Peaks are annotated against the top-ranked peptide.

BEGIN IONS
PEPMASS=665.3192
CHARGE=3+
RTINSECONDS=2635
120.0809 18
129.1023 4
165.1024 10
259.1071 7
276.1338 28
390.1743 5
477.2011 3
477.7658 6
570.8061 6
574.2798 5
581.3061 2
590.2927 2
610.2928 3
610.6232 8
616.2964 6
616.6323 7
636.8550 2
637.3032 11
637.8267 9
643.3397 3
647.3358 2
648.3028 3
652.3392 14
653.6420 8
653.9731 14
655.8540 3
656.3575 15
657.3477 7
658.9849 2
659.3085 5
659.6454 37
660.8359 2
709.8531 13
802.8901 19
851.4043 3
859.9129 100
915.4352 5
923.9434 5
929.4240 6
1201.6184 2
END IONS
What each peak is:
- y7++, 477.7658
- y8++ +W, 570.8061
- y9++ +Y, 652.3392
- y10++ +D, 709.8531
- y11++ +W, 802.8901
- y12++ +N, 859.9129
- y13++ +Q, 923.9434
- y13+++, 616.2964
- b2 +FQ, 276.1338
- b3 +N, 390.1743
- y9-H2O++, 643.3397
- y12-NH3++, 851.4043
- y13-NH3++, 915.4352
- b2-NH3, 259.1071
- precursor-H2O+++, 659.3085
- precursor-NH3+++, 659.6454
- immonium F, 120.0809
- y13+++ isotope, 616.6323
Peptide call: FQNWDYWPREIHFR
Reliability: confident, 99%
Next best: nothing close
Error: -1.3 ppm
Observed mass: 1992.936 Da

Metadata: The sample: run type: standard. MS2 fragmentation method: HCD. Sample: chemically synthesised peptides.